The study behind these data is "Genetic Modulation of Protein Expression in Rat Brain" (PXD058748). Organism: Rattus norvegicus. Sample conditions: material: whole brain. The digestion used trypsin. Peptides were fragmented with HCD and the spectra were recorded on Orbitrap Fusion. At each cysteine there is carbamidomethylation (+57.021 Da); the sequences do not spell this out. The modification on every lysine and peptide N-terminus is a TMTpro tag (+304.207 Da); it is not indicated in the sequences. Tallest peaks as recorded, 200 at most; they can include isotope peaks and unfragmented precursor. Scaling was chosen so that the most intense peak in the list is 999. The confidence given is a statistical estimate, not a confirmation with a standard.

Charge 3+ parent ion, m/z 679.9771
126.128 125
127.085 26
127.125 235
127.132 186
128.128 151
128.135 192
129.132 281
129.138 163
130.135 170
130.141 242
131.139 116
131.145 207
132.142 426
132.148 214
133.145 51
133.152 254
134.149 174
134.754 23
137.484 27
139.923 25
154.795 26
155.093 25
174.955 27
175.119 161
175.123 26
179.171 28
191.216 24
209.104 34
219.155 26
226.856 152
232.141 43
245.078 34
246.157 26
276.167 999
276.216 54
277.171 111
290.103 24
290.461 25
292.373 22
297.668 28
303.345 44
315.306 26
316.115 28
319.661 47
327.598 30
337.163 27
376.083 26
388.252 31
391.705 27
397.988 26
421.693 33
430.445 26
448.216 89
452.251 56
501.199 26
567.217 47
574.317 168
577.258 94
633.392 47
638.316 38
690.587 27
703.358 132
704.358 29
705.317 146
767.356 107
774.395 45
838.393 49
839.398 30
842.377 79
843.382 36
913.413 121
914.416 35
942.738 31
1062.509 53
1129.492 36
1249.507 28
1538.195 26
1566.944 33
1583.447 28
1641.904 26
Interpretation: M(ox)ADEAASEAHQEGDTR [0.99]
Monoisotopic mass: 2036.9030 Da | Error: +3.2 ppm | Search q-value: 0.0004
Marked peaks:
126.128  reporter
127.125  reporter
127.132  reporter
128.128  reporter
128.135  reporter
129.132  reporter
129.138  reporter
130.135  reporter
130.141  reporter
131.139  reporter
131.145  reporter
132.142  reporter
132.148  reporter
133.145  reporter
133.152  reporter
134.149  reporter
175.119  y1
209.104  int AH
245.078  int DE
276.167  y2
277.171  y2 13C
316.115  int ADE
337.163  int AHQ
421.693  y7²⁺
448.216  y4
452.251  b1
574.317  b3-CH4SO
577.258  y5
638.316  b3
703.358  b4-CH4SO
704.358  b4-CH4SO 13C
705.317  y6
767.356  b4
774.395  b5-CH4SO
838.393  b5
839.398  b5 13C
842.377  y7
843.382  y7 13C
913.413  y8
914.416  y8 13C
1129.492  y10